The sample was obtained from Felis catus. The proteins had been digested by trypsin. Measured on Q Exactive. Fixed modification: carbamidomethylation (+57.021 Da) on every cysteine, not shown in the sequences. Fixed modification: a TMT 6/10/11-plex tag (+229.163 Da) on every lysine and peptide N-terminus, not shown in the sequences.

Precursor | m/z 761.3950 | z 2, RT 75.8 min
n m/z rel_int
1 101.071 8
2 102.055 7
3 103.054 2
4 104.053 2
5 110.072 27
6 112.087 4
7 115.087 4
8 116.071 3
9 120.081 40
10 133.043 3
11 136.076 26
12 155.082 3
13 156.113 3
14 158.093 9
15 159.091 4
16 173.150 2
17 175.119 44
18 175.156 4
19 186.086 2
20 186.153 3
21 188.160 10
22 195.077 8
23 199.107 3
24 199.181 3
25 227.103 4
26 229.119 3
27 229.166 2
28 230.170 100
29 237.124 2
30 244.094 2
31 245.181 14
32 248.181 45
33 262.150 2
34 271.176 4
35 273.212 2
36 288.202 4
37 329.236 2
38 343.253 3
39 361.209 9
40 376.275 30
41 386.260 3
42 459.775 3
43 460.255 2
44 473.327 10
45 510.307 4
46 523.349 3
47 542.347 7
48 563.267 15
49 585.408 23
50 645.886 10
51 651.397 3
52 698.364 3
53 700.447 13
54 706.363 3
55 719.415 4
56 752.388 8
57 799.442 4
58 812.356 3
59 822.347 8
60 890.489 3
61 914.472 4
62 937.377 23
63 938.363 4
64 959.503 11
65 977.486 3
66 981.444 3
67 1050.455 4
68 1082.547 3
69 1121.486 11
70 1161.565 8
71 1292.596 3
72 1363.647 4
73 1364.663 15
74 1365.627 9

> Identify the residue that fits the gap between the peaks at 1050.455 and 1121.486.
A residue mass of 71.037, that of alanine (A), matches the observed gap of 71.031.

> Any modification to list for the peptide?
No modifications to list.

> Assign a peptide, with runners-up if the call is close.
MSDSGDDLALIR
Est. probability: 99%

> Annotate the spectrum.
intact tag at 230.17, y1 at 175.12, y5 at 585.41, b7 at 937.38, b3 at 563.27, y6 at 700.45, y9 at 959.50, b9 at 1121.49, y1-NH3 at 158.09, b1 at 361.21, b6 at 822.35, p-H2O 2+ at 752.39, y11 at 1161.57, immonium R-NH3 at 112.09, y2-NH3 at 271.18, b8 at 1050.46, y2 at 288.20, immonium M at 104.05

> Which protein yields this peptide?
Kallikrein B1 (KLKB1, A0ABI7X684), residues 491 to 502.

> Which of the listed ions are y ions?
y1, y2, y5, y6, y9 and y11.